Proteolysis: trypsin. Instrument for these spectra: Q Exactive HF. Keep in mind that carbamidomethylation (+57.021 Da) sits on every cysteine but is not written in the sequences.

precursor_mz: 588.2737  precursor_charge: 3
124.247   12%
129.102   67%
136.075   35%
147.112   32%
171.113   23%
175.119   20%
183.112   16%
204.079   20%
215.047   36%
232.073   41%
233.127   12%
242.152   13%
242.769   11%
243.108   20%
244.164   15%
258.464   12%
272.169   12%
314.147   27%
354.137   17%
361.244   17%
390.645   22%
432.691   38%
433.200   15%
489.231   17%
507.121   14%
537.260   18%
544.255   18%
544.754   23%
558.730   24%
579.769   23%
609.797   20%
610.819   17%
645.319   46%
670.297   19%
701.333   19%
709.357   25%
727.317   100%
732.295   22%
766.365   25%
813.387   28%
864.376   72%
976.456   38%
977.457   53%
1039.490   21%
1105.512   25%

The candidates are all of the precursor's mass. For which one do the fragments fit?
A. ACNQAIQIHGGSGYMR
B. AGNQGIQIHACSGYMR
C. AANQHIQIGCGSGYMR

Choice A (ACNQAIQIHGGSGYMR). The matched b and y ions number 13 for A, 2 for B and 2 for C.

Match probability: 99%
Ion assignments:
- 136.075: immonium Y
- 175.119: y1
- 204.079: a2
- 232.073: b2
- 243.108: internal NQ
- 314.147: internal NQA
- 432.691: y8++
- 489.231: y9++
- 544.255: y10-H2O++
- 544.754: y10-NH3++
- 609.797: y11++
- 645.319: y12++
- 670.297: y6
- 709.357: y13++
- 727.317: y7
- 766.365: y14++
- 864.376: y8
- 977.457: y9
- 1105.512: y10